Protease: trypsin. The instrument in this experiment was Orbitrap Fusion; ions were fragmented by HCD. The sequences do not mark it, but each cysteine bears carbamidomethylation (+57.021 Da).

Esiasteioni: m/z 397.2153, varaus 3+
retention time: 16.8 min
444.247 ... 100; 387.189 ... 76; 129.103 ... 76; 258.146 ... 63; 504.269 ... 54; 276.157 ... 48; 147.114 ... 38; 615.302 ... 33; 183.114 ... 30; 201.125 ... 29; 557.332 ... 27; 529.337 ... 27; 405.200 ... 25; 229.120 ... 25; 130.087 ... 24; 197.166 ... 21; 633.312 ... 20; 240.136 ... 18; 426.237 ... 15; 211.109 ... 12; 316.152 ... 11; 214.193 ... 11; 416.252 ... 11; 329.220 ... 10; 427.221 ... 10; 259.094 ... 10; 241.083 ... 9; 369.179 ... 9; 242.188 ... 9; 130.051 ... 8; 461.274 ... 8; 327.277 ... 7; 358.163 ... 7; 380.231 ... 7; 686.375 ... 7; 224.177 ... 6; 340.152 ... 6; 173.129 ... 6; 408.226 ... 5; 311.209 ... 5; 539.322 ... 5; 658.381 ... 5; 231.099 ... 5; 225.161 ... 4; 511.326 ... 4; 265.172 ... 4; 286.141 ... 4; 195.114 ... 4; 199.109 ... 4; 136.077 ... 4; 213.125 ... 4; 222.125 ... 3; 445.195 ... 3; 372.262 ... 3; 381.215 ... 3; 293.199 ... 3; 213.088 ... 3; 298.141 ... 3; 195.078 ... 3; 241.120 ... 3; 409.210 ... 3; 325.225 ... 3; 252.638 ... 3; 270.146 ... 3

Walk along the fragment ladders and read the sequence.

The 3+ precursor at m/z 397.2153 corresponds to a neutral mass of 1188.624 Da.

Reading the y ions from the C-terminus, with water plus a proton (19.018) as the start:
y1 147.114: +128.096 = K
y2 276.157: +129.043 = E
y3 405.200: +129.043 = E
y4 504.269: +99.069 = V
y5 633.312: +129.043 = E
From the last y ion to the intact peptide (MH+): 556.32 = unidentified residues

b series, read from the N-terminus, beginning at a proton (1.007):
b2 242.188: +241.181 = possibly K + L/I
b3 329.220: +87.032 = S
b4 444.247: +115.027 = D
b5 557.332: +113.085 = L/I
b6 686.375: +129.043 = E

So far the sequence reads {241.181}SDLEVEEK, with masses in place of the unread parts. L stands for leucine or isoleucine, which have the same mass.

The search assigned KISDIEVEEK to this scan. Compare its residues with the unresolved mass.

Gap 241.181 -> KI (241.179)
Total: 1188.624 Da calculated, 1188.624 Da from the precursor.

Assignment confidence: confident, 99%
Peaks accounted for: y1-18 129.103 | y1-17 130.087 | y1 147.114 | internal IS-28 173.129 | internal IS-18 183.114 | internal IS 201.125 | a2 214.193 | b2-18 224.177 | b2-17 225.161 | internal DI 229.120 | internal EE-28 231.099 | internal EE-18 241.083 | b2 242.188 | y4^2 252.638 | y2-18 258.146 | internal EE 259.094 | y2 276.157 | internal ISD-18 298.141 | b3-18 311.209 | internal ISD 316.152 | b3 329.220 | internal DIE-18 340.152 | internal DIE 358.163 | y3-18 387.189 | y3 405.200 | a4 416.252 | b4-18 426.237 | b4-17 427.221 | b4 444.247 | internal SDIE 445.195 | y4 504.269 | a5 529.337 | b5-18 539.322 | b5 557.332 | y5-18 615.302 | y5 633.312 | a6 658.381 | b6 686.375